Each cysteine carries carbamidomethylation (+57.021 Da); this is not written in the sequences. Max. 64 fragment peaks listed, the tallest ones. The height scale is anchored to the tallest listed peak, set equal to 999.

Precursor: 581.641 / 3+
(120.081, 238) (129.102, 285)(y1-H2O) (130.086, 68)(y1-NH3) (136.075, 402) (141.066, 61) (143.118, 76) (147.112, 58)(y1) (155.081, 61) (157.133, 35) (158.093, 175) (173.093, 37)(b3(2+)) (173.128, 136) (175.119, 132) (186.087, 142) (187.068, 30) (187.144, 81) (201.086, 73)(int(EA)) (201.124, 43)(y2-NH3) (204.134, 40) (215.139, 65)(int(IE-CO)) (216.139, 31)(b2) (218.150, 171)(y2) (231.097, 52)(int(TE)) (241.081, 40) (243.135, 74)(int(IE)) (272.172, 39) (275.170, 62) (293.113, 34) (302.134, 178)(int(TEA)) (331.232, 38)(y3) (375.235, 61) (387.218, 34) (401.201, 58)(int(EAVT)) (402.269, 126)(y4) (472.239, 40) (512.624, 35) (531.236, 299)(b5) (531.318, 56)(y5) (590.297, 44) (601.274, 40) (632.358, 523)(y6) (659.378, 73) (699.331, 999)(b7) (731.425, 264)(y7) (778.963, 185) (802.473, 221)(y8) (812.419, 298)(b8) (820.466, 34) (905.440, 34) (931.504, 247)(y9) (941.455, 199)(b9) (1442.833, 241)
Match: KSEADPAIEAVTEAIAK
Confidence: 90%
Other contenders: -
Backbone bonds with an ion: 13 of 16 | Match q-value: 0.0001 | Stretches of unproven order: K1-S2, A4-D5, P6-A7

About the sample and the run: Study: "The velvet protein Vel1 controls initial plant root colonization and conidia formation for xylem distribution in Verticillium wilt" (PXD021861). The sample derives from Verticillium dahliae JR2. The sample: strain: JR2; material: mycelium; medium: potato dextrose medium; time: 72 h growth; extract: GFP-Trap affinity pull-down. Enzyme used for proteolysis: trypsin. Mass spectrometer used: Q Exactive HF. Where isotope peaks gave a fragment's charge, it was converted to its singly charged m/z.